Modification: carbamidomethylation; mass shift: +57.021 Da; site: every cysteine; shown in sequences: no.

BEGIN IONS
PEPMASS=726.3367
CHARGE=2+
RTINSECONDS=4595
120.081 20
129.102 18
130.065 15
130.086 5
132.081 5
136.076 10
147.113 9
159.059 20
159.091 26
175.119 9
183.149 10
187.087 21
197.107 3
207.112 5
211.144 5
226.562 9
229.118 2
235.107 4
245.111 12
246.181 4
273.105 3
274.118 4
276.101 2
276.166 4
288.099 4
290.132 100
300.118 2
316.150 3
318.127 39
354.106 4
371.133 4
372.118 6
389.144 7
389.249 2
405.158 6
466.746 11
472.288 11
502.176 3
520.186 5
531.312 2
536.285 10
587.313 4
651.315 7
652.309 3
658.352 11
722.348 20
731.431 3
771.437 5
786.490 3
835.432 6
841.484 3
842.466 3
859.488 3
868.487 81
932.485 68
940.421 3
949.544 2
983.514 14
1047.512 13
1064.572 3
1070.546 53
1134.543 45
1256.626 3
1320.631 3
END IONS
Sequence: MWSDPIADM(ox)LTR (confident, 99%)
PTMs: oxidation on M9
Molecular formula: C62H98N16O20S2
Calculated mass: 1450.6585 Da
Share of listed intensity explained: 74%
Bond coverage: 11 of 11
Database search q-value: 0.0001
Observed mass: 1450.659 Da
Order taken from the database: none
Ions assigned: 159.09 imm(W) | 175.12 y1 | 183.15 PI-CO internal | 211.14 PI internal | 274.12 WS internal | 276.17 y2 | 290.13 a2 | 300.12 b2-H2O | 318.13 b2 | 371.13 WSD-H2O internal | 389.14 WSD internal | 389.25 y3 | 405.16 b3 | 466.75 y8²⁺ | 472.29 y4-CH4SO | 502.18 b4-H2O | 520.19 b4 | 536.29 y4 | 587.31 y5-CH4SO | 651.32 y5 | 658.35 y6-CH4SO | 722.35 y6 | 771.44 y7-CH4SO | 835.43 y7 | 868.49 y8-CH4SO | 932.49 y8 | 983.51 y9-CH4SO | 1047.51 y9 | 1070.55 y10-CH4SO | 1134.54 y10 | 1256.63 y11-CH4SO | 1320.63 y11

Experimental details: The material is from Fervidobacterium pennivorans DSM 9078. Sample details: strain: DSM 9078; genome: CP003260. The protease here was trypsin. Source instrument: Orbitrap Exploris 480.